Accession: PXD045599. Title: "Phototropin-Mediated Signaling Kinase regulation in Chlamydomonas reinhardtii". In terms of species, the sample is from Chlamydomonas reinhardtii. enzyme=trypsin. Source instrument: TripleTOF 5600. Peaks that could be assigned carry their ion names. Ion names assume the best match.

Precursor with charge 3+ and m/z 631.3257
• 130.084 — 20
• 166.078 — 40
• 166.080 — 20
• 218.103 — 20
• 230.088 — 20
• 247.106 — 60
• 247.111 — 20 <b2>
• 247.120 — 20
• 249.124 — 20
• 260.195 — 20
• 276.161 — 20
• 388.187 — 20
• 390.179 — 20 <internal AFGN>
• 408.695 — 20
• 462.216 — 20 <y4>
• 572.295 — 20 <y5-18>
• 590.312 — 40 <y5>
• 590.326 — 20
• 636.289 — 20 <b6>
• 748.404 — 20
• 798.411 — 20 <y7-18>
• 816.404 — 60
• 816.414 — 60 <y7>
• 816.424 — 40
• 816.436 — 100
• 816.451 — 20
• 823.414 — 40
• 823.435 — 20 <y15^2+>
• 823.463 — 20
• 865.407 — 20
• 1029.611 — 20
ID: VM(+15.99)AFGNVELVPEKGEEK 0.90
Modifications: oxidation on M2; Chemical formula: C83H134N20O28S; Theoretical neutral mass: 1890.9397 Da; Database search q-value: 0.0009; Protein: Uncharacterized protein (CHLRE_11g477850v5, A0A2K3D8G2); Location: 487-503; Protein's organism: Chlamydomonas reinhardtii; Residues the ladder does not order: V1-M2, A3-N6, V7-V10, P11-E12, G14-K17